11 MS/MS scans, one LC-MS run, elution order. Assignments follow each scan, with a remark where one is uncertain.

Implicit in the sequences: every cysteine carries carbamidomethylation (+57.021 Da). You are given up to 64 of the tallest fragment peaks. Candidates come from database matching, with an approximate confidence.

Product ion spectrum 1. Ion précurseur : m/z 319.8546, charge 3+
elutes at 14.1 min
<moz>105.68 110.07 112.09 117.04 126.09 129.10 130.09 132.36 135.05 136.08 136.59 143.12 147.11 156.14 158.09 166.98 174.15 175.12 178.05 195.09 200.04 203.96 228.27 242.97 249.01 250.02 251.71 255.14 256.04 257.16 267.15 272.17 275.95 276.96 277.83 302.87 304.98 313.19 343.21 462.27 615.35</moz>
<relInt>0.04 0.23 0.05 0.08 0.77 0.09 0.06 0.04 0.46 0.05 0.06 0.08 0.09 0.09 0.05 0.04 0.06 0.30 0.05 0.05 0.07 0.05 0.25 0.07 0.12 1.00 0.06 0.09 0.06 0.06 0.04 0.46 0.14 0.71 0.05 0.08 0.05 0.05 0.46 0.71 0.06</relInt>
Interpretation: KKSVDGAPR
Probability: 45%
Close rivals: something unlisted, 55%
Ion assignments:
112.09 → imm. R-NH3
129.10 → b2++
136.59 → y2++
158.09 → y1-NH3
175.12 → y1
255.14 → y2-NH3
272.17 → y2
343.21 → y3
615.35 → b6

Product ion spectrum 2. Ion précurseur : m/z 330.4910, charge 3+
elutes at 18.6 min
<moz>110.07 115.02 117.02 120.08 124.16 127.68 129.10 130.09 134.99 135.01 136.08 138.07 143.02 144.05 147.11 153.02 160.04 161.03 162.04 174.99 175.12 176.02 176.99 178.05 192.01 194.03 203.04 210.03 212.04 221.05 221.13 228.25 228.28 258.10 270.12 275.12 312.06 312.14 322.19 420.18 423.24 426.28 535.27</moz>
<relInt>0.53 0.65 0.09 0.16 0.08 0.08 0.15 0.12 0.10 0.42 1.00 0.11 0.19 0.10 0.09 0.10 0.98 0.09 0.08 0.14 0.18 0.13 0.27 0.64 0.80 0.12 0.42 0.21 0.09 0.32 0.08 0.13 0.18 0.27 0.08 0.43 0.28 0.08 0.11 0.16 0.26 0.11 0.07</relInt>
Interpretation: HHYETFR
Probability: 35%
Close rivals: something unlisted, 65%
Ion assignments:
110.07 → imm. H
120.08 → imm. F
136.08 → imm. Y
138.07 → b2++
175.12 → y1
275.12 → b2
322.19 → y2
420.18 → b3-H2O
423.24 → y3

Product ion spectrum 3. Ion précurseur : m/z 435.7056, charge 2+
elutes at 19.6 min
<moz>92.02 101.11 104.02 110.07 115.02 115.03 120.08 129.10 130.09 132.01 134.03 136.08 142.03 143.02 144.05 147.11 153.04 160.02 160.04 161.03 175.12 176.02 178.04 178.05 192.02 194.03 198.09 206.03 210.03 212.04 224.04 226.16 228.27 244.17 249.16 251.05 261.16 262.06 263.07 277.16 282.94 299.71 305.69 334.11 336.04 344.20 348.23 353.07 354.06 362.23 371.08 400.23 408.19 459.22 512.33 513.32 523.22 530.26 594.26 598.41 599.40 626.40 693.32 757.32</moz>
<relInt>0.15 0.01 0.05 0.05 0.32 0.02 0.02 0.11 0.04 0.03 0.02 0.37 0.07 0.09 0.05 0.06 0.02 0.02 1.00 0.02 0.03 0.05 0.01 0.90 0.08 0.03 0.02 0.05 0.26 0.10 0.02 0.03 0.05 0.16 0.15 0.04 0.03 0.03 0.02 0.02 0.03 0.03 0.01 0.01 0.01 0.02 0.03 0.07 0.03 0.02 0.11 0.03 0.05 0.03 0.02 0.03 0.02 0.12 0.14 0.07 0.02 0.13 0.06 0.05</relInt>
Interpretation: LFSDM(+15.99)NK
Probability: 80%
Close rivals: something unlisted, 20%
Ion assignments:
101.11 → imm. K
120.08 → imm. F
129.10 → y1-H2O
130.09 → y1-NH3
147.11 → y1
261.16 → b2
344.20 → y3-CH4SO
408.19 → y3
459.22 → y4-CH4SO
523.22 → y4
693.32 → y6-CH4SO
757.32 → y6

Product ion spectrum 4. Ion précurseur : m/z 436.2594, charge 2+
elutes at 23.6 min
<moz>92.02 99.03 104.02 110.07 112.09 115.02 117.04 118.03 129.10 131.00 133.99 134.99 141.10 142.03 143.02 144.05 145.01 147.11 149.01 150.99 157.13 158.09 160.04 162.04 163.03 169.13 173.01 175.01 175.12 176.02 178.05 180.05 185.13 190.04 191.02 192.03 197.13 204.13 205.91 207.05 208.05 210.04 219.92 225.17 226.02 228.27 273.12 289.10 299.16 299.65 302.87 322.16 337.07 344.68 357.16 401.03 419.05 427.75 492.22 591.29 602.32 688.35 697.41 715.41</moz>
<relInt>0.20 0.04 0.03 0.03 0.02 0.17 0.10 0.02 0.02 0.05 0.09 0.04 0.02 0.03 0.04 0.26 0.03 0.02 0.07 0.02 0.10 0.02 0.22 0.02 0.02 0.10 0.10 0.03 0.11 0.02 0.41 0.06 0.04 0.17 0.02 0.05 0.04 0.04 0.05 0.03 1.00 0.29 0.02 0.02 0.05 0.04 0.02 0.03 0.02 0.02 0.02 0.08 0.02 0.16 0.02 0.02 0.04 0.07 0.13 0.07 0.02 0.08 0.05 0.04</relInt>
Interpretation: RLAQLDR
Probability: 30%
Close rivals: something unlisted, 70%
Ion assignments:
112.09 → imm. R-NH3
158.09 → y1-NH3
175.12 → y1
273.12 → y2-NH3
427.75 → parent-NH3++
602.32 → y5
697.41 → b6
715.41 → y6

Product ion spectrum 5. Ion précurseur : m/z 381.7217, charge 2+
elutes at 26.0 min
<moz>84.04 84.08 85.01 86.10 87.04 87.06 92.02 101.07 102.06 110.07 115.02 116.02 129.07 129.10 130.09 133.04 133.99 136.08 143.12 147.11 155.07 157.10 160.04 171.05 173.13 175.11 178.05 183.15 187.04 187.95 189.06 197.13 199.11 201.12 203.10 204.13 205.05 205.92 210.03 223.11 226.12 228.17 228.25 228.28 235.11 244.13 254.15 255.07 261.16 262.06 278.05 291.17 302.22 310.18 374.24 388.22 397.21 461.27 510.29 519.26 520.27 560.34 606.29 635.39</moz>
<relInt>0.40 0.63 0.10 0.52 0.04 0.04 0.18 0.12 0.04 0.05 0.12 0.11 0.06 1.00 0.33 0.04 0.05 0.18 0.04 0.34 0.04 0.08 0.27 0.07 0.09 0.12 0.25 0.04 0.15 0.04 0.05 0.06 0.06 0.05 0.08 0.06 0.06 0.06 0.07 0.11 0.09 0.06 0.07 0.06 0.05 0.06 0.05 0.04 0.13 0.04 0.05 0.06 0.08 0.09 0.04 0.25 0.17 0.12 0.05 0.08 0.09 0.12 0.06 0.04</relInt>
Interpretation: TTVSLNK
Probability: 85%
Close rivals: something unlisted, 15%
Molecular formula: C32H59N9O12; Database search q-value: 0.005
Ion assignments:
84.08 → imm. K-NH3
86.10 → imm. L/I
87.06 → imm. N
129.10 → y1-H2O
130.09 → y1-NH3
147.11 → y1
175.11 → a2
203.10 → b2
244.13 → y2-NH3
261.16 → y2
374.24 → y3
461.27 → y4
560.34 → y5

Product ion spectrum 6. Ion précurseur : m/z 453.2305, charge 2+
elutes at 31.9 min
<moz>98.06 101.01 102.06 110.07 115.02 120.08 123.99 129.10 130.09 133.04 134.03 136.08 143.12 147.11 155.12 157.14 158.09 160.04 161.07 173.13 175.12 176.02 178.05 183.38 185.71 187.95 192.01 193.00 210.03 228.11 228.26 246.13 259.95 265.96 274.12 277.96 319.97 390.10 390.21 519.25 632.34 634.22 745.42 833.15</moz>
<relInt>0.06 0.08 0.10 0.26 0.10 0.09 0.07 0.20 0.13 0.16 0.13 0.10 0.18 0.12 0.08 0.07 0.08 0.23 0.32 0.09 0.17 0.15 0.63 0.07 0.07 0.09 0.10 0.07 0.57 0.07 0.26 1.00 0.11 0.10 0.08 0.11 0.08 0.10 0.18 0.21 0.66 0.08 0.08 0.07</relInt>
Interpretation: CILESQR
Probability: 90%
Close rivals: none in contention
Molecular formula: C36H64N12O13S; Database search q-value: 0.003
Ion assignments:
102.06 → imm. E
133.04 → a1
158.09 → y1-NH3
175.12 → y1
246.13 → a2
274.12 → b2
390.21 → y3
519.25 → y4
632.34 → y5
745.42 → y6

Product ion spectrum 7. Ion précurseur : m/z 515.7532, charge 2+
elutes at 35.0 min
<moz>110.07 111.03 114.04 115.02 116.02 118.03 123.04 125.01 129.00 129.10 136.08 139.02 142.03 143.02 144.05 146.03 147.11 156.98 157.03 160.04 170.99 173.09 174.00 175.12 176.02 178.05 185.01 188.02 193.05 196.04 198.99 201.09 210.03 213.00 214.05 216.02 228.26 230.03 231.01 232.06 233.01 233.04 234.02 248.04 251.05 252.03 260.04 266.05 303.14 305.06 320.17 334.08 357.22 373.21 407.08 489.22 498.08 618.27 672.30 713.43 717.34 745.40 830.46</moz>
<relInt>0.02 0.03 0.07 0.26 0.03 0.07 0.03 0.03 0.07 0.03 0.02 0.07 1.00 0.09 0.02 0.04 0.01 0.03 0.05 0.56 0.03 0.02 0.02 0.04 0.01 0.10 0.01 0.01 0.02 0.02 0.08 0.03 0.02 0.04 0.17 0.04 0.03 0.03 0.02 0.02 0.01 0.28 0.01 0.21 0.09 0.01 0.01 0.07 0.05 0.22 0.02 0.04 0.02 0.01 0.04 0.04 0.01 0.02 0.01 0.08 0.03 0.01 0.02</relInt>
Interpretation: AEIVEPGCR
Probability: 65%
Close rivals: something unlisted, 35%
Ion assignments:
173.09 → a2
175.12 → y1
201.09 → b2
489.22 → y4
618.27 → y5
717.34 → y6

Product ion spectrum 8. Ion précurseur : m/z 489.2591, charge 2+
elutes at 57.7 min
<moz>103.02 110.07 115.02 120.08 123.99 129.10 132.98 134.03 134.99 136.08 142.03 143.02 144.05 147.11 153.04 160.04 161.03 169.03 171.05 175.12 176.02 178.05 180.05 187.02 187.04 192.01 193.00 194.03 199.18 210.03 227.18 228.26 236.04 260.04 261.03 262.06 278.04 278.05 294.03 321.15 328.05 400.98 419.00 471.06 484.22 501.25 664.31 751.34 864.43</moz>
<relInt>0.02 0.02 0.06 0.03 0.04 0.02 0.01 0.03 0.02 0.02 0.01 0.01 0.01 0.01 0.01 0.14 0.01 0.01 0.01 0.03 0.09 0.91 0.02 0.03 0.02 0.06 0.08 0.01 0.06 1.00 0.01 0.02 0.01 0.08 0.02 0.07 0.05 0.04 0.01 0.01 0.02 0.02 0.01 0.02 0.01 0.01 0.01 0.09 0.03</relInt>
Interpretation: ILSYYYR
Probability: 80%
Close rivals: something unlisted, 20%
Ion assignments:
136.08 → imm. Y
175.12 → y1
199.18 → a2
227.18 → b2
321.15 → y2-NH3
484.22 → y3-NH3
501.25 → y3
664.31 → y4
751.34 → y5
864.43 → y6

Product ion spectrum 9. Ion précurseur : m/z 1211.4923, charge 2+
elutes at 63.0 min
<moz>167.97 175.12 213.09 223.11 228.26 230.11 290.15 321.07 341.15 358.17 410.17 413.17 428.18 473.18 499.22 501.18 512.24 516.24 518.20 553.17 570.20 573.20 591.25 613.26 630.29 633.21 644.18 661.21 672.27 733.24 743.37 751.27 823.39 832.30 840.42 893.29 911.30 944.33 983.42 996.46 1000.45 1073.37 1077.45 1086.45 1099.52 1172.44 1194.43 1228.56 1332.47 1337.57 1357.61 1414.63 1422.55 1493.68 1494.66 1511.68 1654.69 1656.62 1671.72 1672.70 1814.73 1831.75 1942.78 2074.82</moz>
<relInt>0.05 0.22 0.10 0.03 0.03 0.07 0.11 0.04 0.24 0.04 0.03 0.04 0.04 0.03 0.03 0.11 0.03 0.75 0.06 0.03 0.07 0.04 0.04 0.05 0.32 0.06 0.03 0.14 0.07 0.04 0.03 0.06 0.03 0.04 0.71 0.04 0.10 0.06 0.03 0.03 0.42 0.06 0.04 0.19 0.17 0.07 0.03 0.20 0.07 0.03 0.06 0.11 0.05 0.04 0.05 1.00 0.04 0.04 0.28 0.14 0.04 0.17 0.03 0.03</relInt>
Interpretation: unidentified

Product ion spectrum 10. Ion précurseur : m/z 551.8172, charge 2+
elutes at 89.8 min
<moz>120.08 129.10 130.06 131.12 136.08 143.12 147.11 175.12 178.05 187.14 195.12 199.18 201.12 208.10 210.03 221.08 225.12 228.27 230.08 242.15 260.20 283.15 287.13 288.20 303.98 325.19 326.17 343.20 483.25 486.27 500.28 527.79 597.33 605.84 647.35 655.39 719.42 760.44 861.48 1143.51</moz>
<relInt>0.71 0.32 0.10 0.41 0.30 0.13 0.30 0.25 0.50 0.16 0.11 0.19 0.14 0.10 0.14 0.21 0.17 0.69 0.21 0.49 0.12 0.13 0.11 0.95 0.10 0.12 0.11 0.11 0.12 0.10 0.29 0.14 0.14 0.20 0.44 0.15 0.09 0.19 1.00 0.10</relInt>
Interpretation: LQTIFPDLR
Probability: 95%
Close rivals: none in contention
Molecular formula: C51H83N13O14; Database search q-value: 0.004
Ion assignments:
120.08 → imm. F
175.12 → y1
225.12 → b2-NH3
242.15 → b2
288.20 → y2
325.19 → b3-H2O
326.17 → b3-NH3
343.20 → b3
483.25 → y4-NH3
486.27 → y8-H2O++
500.28 → y4
647.35 → y5
760.44 → y6
861.48 → y7

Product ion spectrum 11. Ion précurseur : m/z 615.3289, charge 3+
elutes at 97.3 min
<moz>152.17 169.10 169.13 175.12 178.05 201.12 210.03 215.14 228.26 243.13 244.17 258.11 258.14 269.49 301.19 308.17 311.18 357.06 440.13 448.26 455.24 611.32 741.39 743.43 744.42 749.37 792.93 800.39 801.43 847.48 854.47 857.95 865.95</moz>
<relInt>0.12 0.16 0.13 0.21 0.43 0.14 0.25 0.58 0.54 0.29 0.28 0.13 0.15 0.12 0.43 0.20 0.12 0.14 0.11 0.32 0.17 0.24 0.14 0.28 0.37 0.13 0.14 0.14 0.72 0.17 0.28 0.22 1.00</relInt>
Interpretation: IENLDRLIEHYFGPK
Probability: 98%
Close rivals: none in contention
Molecular formula: C85H130N22O24; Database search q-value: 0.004
Ion assignments:
215.14 → a2
243.13 → b2
244.17 → y2
301.19 → y3
448.26 → y4
611.32 → y5
741.39 → b6
801.43 → y13++
854.47 → b7
865.95 → y14++

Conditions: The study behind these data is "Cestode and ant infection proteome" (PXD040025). Sample organism: Temnothorax nylanderi. Protein cleavage by trypsin. Acquisition: HCD on Q Exactive HF.